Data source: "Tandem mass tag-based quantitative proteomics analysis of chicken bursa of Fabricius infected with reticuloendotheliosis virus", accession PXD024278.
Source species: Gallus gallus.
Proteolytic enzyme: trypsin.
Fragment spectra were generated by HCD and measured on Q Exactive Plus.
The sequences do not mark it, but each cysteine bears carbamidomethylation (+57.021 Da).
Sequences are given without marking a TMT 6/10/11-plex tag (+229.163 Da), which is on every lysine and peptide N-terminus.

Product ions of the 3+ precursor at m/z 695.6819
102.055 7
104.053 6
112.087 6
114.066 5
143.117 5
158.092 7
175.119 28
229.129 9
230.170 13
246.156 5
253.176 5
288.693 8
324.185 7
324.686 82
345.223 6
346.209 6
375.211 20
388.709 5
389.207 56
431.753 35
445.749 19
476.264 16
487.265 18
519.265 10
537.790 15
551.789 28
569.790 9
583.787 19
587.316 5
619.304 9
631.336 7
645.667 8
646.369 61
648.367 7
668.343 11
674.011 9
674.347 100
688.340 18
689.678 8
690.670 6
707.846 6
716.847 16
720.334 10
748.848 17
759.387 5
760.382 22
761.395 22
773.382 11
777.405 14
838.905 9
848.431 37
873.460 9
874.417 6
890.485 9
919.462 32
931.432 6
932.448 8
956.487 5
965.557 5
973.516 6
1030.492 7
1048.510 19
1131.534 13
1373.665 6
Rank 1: RFDEIM[+15.9949]EASDGIMVAR (99%)
PTMs: oxidation on M6; Chemical formula: C85[13C]4H146N23[15N]O29S2; Theoretical neutral mass: 2084.0234 Da; Precursor error: +0.2 ppm; Share of listed intensity explained: 69%; Stretches of unproven order: R1-D3
Annotated peaks:
- 674.347: prec-CH4SO^3+
- 324.686: b3^2+
- 646.369: y6
- 389.207: b4^2+
- 848.431: y8
- 919.462: y9
- 175.119: y1
- 761.395: y7
- 760.382: b4-NH3
- 583.787: b7^2+
- 445.749: b5^2+
- 1048.510: y10
- 748.848: b11^2+
- 476.264: y4
- 777.405: b4
- 230.170: cleaved tag
- 519.265: b6^2+
- 720.334: b10^2+
- 619.304: b8^2+
- 229.129: y2-NH3
- 890.485: b5
- 873.460: b5-NH3
- 689.678: prec-H2O^3+
- 1030.492: y10-H2O
- 102.055: immonium E
- 648.367: b3
- 631.336: b3-NH3
- 158.092: y1-NH3
- 1373.665: y13-CH4SO
- 345.223: y3
- 112.087: immonium R-NH3
- 104.053: immonium M
- 246.156: y2
- 759.387: b4-H2O